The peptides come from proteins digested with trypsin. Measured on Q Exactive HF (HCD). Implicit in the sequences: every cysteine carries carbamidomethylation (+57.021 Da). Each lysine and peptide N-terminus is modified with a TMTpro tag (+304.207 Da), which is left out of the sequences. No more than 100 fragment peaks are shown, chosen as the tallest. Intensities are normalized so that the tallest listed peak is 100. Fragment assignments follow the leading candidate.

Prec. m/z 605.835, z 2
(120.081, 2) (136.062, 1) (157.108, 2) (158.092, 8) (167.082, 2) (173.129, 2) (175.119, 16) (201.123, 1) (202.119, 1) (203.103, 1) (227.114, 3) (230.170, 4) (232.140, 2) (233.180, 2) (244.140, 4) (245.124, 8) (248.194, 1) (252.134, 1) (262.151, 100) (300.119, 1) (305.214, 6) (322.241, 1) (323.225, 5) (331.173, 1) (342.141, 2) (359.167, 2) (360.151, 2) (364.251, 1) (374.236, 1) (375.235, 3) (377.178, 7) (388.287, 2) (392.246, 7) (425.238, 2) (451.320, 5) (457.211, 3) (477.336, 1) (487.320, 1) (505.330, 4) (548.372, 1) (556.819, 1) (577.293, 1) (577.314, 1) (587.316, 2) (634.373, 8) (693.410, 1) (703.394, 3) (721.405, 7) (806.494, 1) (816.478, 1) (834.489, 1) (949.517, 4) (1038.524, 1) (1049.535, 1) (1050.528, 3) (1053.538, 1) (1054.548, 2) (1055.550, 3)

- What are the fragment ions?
  * 157.108 = y_1-H2O
* 158.092 = y_1-NH3
* 173.129 = internal SI-CO
* 175.119 = y_1
* 201.123 = internal SI
* 244.140 = y_2-H2O
* 245.124 = y_2-NH3
* 262.151 = y_2
* 305.214 = intact tag
* 359.167 = y_3-H2O
* 360.151 = y_3-NH3
* 364.251 = a_1
* 377.178 = y_3
* 392.246 = b_1
* 477.336 = a_2
* 487.320 = b_2-H2O
* 505.330 = b_2
* 577.293 = y_5
* 634.373 = b_3
* 693.410 = a_4
* 703.394 = b_4-H2O
* 721.405 = b_4
* 806.494 = a_5
* 816.478 = b_5-H2O
* 834.489 = b_5
* 949.517 = b_6

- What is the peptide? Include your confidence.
  SLESIN(deam)SR
Conf.: secure, 99%
Alternatives: nothing close

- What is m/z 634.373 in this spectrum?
  mz=634.373; ion=b_3; description=the first 3 residues (SLE), charge 1+